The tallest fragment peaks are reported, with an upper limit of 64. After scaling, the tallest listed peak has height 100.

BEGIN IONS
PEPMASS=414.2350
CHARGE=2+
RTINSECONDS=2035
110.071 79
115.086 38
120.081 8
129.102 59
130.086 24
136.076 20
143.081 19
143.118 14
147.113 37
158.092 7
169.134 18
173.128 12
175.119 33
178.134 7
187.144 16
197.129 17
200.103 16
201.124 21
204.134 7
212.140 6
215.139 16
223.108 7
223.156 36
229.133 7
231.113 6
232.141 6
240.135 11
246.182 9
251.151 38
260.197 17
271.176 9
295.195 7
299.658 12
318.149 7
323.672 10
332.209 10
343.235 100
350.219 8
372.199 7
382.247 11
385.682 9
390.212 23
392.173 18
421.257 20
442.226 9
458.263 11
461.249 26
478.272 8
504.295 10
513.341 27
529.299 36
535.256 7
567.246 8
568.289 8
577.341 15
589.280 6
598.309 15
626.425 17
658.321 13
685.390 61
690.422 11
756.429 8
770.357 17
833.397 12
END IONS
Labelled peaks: 343.235 -> y3; 685.390 -> y7; 129.102 -> y1-H2O; 115.086 -> a2; 147.113 -> y1; 529.299 -> y5; 130.086 -> y1-NH3; 143.081 -> b2; 200.103 -> b3; 458.263 -> y4; 246.182 -> y2; 756.429 -> y8
Ranked matches:
#1 AAGVADPVK: high, 99%
Theoretical neutral mass: 826.4549 Da; Precursor mass error: +0.7 ppm; Intensity explained: 35%; Bonds covered: 8 of 8; Source protein: Chaperonin GroEL 2 (groEL2, P9WPE7); Protein positions: 487-495; Peptide ends: one end was not made by the enzyme

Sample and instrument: organism=Mycobacterium tuberculosis H37Rv. enzyme=trypsin. What were the spectra measured on? Orbitrap Eclipse.